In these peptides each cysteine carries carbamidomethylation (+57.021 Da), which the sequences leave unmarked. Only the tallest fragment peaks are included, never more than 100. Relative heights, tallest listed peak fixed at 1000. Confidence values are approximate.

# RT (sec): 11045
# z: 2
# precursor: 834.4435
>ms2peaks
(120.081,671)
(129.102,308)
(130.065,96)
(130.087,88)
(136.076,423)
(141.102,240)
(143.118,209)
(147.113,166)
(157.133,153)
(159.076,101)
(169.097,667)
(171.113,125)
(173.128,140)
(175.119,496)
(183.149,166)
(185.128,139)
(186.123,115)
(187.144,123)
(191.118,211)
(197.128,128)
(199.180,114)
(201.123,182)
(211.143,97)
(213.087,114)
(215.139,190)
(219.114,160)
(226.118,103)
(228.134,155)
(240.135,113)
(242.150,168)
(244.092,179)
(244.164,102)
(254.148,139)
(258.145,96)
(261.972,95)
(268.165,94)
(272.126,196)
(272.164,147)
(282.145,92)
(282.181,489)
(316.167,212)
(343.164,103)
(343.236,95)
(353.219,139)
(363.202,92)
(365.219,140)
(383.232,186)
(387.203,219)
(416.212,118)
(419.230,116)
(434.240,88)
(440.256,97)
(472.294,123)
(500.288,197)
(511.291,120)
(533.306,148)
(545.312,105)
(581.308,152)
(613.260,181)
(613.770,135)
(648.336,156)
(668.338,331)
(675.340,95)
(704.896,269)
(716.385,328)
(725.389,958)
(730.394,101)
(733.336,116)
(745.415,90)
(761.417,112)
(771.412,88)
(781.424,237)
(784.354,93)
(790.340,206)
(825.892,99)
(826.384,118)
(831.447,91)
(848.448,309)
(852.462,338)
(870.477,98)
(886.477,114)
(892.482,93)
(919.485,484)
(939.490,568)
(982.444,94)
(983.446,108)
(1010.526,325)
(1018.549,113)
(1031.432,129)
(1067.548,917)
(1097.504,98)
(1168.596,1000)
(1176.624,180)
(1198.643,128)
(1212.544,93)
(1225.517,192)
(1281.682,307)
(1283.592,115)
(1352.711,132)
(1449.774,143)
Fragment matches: {"175.119": "y1", "363.202": "y3", "434.240": "y4", "581.308": "y5", "668.338": "y6", "781.424": "y7", "852.462": "y8", "939.490": "y9", "1010.526": "y10", "1067.548": "y11", "1168.596": "y12", "1281.682": "y13", "1352.711": "y14", "1449.774": "y15", "725.389": "y15++", "219.114": "b2", "316.167": "b3", "387.203": "b4", "500.288": "b5", "716.385": "y15-H2O++", "191.118": "a2", "472.294": "a5", "141.102": "int PA-CO", "157.133": "int AL-CO", "159.076": "int TG", "169.097": "int PA", "173.128": "int IS-CO", "185.128": "int AL", "187.144": "int LT-CO", "197.128": "int LT-H2O", "201.123": "int IS", "215.139": "int LT", "282.181": "int PAL", "383.232": "int PALT", "419.230": "int AISF", "511.291": "int PALTGA", "120.081": "immonium F"}
Proposed peptide: AFPALTGASAISFASTR (prob. 0.99)
PTMs: none
Elemental formula: C75H118N20O23
Precursor error: +2.7 ppm
Matched intensity: 56%
Bonds covered: 14 of 16
Precursor neutral mass: 1666.872 Da
Order not shown by the fragments: A1-F2, S15-T16

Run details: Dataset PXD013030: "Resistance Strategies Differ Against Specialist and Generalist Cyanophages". Conditions of this sample: organism: Synechococcus; treatment: cyanophage infection. The protease here was trypsin. Setup: Q Exactive, HCD.